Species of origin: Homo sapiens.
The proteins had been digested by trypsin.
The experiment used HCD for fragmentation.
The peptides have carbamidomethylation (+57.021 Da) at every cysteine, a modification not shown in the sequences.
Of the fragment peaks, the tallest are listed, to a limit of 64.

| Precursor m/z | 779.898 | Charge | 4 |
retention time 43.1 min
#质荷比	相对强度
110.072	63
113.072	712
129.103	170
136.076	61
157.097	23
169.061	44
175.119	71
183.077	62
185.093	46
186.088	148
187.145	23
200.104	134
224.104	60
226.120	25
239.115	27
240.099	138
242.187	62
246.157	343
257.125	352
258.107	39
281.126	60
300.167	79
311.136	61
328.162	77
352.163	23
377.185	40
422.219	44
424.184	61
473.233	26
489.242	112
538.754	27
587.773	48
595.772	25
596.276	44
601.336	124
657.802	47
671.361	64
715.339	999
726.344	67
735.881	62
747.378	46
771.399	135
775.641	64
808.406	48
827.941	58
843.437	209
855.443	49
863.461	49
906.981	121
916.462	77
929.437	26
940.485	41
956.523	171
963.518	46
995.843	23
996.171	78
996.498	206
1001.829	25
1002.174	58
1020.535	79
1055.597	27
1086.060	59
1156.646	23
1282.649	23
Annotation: 175.119 is y1, 246.157 is y2, 489.242 is y5, 715.339 is y7, 843.437 is y8, 422.219 is y8++, 956.523 is y9, 1055.597 is y10, 1156.646 is y11, 671.361 is y13++, 735.881 is y14++, 771.399 is y15++, 827.941 is y16++, 863.461 is y17++, 906.981 is y18++, 963.518 is y19++, 1020.535 is y20++, 1086.060 is y21++, 916.462 is y27+++, 1001.829 is y30+++, 224.104 is b2-H2O, 281.126 is b3-H2O, 352.163 is b4-H2O, 775.641 is prec-NH3++++, 157.097 is int(PS-CO), 185.093 is int(PS), 186.088 is int(QG), 226.120 is int(GAP), 240.099 is int(AEG-H2O), 242.187 is int(LK), 257.125 is int(QGA), 258.107 is int(AEG), 110.072 is imm(H)
Interpretation: [Acetyl]-AQGAPSPSAHMNLSALAEGQTVLKPEGGEAR, probable
PTMs: acetylation on the N-terminus
Formula: C131H214N40O46S
Monoisotopic mass: 3115.5357 Da
Matched intensity: 60%
Bonds covered: 19 of 30
Observed mass: 3115.563 Da